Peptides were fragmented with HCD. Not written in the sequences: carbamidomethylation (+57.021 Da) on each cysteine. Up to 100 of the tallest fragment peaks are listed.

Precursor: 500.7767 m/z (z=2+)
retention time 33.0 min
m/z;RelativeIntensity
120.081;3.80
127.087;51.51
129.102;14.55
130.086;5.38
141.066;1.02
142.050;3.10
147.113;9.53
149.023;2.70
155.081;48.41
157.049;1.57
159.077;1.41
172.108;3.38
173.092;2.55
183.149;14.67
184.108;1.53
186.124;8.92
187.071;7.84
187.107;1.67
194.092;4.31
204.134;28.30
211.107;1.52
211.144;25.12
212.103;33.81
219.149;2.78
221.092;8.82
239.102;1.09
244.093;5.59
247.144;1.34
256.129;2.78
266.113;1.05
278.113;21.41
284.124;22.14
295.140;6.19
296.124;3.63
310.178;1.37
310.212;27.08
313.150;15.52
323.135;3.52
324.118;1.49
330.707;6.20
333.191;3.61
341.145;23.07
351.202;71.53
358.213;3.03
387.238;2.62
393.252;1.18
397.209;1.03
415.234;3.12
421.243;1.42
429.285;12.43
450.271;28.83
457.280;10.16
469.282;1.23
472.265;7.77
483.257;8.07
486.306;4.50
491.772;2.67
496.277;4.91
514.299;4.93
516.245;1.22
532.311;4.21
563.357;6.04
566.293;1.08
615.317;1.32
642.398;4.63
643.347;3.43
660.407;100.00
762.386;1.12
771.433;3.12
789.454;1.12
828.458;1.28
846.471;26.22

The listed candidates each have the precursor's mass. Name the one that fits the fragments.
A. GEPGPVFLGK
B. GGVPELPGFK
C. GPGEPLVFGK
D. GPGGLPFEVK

C, that is, GPGEPLVFGK.

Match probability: 99%
Marked peaks:
- 120.081: immonium F
- 127.087: a2
- 129.102: y1-18
- 130.086: y1-17
- 147.113: y1
- 155.081: b2
- 159.077: int(GE-28)
- 183.149: int(PL-28)
- 184.108: a3
- 186.124: y2-18
- 187.071: int(GE)
- 187.107: y2-17
- 194.092: b3-18
- 204.134: y2
- 211.144: int(PL)
- 212.103: b3
- 219.149: int(VF-28)
- 247.144: int(VF)
- 266.113: int(PGE-18)
- 284.124: int(PGE)
- 310.212: int(PLV)
- 313.150: a4
- 323.135: b4-18
- 330.707: y6^2
- 333.191: y3-18
- 341.145: b4
- 351.202: y3
- 397.209: int(GEPL)
- 450.271: y4
- 457.280: int(PLVF)
- 472.265: y9^2
- 491.772: p-18^2
- 514.299: int(PLVFG)
- 563.357: y5
- 660.407: y6
- 771.433: y7-18
- 789.454: y7
- 828.458: y8-18
- 846.471: y8